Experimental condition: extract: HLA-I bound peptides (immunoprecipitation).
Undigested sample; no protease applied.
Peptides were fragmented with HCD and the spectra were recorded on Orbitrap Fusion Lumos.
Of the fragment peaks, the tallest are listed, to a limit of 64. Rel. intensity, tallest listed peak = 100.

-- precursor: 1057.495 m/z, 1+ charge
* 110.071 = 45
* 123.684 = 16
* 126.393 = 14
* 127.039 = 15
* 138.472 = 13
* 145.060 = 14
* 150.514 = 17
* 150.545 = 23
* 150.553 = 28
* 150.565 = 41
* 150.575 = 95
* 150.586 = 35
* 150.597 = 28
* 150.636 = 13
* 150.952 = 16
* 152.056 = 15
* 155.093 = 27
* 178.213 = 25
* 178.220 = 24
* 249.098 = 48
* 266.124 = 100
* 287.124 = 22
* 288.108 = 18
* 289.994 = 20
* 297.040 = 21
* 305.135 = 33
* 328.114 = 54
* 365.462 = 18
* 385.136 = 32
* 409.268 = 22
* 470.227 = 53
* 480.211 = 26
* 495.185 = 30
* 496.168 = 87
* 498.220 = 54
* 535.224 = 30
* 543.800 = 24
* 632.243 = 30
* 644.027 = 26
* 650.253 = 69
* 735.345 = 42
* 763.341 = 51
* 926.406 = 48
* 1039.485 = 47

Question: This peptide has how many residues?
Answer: The peptide is 9 residues long.

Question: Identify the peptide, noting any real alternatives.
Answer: HQGPDDIYL (almost certain)

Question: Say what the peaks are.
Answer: 735.35 (y6+), 266.12 (b2+), 535.22 (b5+), 650.25 (b6+), 763.34 (b7+), 926.41 (b8+), 632.24 (b6-H2O+), 1039.49 (prec-H2O+), 328.11 (int(PDD)), 385.14 (int(GPDD)), 110.07 (imm. H)

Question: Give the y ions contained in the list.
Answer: y6.

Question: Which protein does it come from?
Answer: Phosphatidate phosphatase LPIN2 (LPIN2, Q92539), residues 397 to 405.

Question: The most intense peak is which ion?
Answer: The m/z 266.124 peak is b2+, meaning the first 2 residues (HQ), charge 1+.

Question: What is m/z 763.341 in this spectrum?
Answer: That peak, m/z 763.341, is b7+: the first 7 residues (HQGPDDI), charge 1+.